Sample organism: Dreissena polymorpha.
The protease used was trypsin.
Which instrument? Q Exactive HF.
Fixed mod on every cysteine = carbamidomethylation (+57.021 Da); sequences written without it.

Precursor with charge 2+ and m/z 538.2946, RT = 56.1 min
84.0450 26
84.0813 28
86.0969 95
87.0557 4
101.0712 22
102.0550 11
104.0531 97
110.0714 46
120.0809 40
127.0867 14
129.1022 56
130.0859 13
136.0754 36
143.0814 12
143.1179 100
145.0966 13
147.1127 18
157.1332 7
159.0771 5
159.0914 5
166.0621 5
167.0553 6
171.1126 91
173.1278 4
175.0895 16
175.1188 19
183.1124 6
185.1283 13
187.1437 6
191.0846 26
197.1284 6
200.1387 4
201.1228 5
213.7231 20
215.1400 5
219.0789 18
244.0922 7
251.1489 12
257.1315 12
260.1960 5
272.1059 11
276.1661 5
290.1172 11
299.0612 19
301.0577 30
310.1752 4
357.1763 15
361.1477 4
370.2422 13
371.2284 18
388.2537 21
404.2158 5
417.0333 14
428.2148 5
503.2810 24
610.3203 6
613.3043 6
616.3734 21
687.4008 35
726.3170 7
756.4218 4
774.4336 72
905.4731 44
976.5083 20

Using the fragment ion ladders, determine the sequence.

With m/z 538.2946 and charge 2+, the precursor has a neutral mass of 1074.575 Da.

Take water plus a proton (19.018) as the start and read the y series from the C-terminus:
y1 147.1127: +128.0949 = K
y2 260.1960: +113.0833 = L/I
y3 388.2537: +128.0577 = Q
y4 503.2810: +115.0273 = D
y6 687.4008: +184.1198 = a gap that may be A + L/I (this step gives no order)
y7 774.4336: +87.0328 = S
y8 905.4731: +131.0395 = M
y9 976.5083: +71.0352 = A
Taking the last y ion from MH+ leaves 99.07 = V

Putting the steps together: VAMS(184.1198 Da)DQLK. This is not a full sequence. L is written for L/I.

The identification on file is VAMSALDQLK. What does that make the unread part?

AL weighs 184.121, for the gap of 184.1198.
Total: 1074.574 Da calculated, 1074.575 Da from the precursor.

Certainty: 99%
Peak assignments: 147.1127 -> y1 | 260.1960 -> y2 | 388.2537 -> y3 | 503.2810 -> y4 | 687.4008 -> y6 | 774.4336 -> y7 | 905.4731 -> y8 | 976.5083 -> y9 | 171.1126 -> b2 | 129.1022 -> y1-H2O | 130.0859 -> y1-NH3 | 370.2422 -> y3-H2O | 371.2284 -> y3-NH3 | 756.4218 -> y7-H2O | 143.1179 -> a2 | 157.1332 -> internal AL-CO | 159.0771 -> internal SA | 185.1283 -> internal AL | 191.0846 -> internal MS-CO | 219.0789 -> internal MS | 244.0922 -> internal DQ | 272.1059 -> internal AMS-H2O | 290.1172 -> internal AMS | 357.1763 -> internal LDQ | 428.2148 -> internal ALDQ | 84.0450 -> imm. Q-NH3 | 84.0813 -> imm. K-NH3 | 86.0969 -> imm. L/I | 101.0712 -> imm. Q | 104.0531 -> imm. M